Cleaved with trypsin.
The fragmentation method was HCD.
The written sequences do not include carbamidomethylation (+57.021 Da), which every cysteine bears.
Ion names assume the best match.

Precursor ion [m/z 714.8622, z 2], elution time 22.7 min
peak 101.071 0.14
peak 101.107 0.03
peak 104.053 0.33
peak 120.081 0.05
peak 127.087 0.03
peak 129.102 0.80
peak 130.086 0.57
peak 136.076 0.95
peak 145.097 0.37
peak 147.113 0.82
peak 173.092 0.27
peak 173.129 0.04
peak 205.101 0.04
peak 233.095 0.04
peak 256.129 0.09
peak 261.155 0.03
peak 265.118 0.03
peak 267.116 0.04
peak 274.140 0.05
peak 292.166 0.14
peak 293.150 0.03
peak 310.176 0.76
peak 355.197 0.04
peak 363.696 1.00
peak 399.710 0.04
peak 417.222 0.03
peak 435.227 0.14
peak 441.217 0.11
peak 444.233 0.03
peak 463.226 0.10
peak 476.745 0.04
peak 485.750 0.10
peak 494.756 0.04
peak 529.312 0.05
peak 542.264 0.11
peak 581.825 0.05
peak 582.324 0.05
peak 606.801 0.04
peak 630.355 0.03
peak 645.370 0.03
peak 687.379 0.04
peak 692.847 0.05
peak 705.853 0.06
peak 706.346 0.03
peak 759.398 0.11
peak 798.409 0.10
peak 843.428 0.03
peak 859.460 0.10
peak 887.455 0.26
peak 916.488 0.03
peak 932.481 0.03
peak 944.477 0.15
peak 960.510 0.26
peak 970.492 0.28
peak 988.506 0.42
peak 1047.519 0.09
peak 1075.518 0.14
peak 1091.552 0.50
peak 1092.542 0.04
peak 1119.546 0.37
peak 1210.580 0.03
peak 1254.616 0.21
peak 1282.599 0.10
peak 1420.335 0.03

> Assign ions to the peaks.
y1 +K (147.113); y2 +Y (310.176); y3 +M (441.217); y4 +T (542.264); b2 +TA (173.092); b3 +T (274.140); b5 +VR (529.312); b7 +ET (759.398); b8 +Q (887.455); b8 2+ (444.233); b9 +T (988.506); b9 2+ (494.756); b10 +M (1119.546); b11 +Y (1282.599); y1-H2O (129.102); y1-NH3 (130.086); y2-H2O (292.166); y2-NH3 (293.150); b3-H2O (256.129); b4-H2O (355.197); b8-H2O 2+ (435.227); b9-H2O (970.492); b9-H2O 2+ (485.750); a2 (145.097); a8 (859.460); a9 (960.510); a10 (1091.552); a11 (1254.616); precursor-H2O 2+ (705.853); precursor-NH3 2+ (706.346); internal TM-CO (205.101); internal TM (233.095); imm(Q) (101.071); imm(K) (101.107); imm(M) (104.053); imm(Y) (136.076)

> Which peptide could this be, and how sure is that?
TATVRETQTMYK
How sure: near certain
Runners-up: none found

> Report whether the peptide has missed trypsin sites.
1; cleavage was missed after R5.